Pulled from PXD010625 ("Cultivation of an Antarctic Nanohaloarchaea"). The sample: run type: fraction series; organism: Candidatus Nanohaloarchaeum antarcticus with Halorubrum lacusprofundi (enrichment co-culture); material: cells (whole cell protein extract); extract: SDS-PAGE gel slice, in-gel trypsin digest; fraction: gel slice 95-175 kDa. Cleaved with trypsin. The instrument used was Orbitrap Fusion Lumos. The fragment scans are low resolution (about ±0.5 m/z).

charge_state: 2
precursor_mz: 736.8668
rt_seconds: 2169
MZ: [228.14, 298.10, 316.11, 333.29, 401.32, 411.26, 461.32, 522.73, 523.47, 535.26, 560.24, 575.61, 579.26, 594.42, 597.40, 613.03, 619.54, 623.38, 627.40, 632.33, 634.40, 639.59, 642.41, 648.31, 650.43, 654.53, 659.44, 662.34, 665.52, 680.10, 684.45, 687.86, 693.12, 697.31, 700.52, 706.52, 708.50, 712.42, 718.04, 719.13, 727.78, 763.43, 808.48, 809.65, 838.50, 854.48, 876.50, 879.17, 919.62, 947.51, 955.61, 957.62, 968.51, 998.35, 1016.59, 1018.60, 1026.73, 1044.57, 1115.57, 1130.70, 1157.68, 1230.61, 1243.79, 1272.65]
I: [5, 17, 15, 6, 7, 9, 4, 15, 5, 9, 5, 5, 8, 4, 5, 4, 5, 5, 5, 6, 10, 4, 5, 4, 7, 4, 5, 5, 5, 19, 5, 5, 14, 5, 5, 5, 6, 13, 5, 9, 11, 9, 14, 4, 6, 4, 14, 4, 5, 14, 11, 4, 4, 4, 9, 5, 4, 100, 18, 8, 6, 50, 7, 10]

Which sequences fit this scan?
EADLPALEVSDWK
Match confidence: 99%

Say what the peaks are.
298.10 b3-H2O; 316.11 b3; 333.29 y2; 401.32 a4; 411.26 b4-H2O; 522.73 y9²⁺; 535.26 y4; 579.26 b6-H2O; 597.40 b6; 634.40 y5; 727.78 precursor-H2O²⁺; 763.43 y6; 876.50 y7; 947.51 y8; 1044.57 y9; 1157.68 y10; 1272.65 y11

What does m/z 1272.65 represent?
That's y11 at m/z 1272.65, in other words the last 11 residues (DLPALEVSDWK), charge 1+.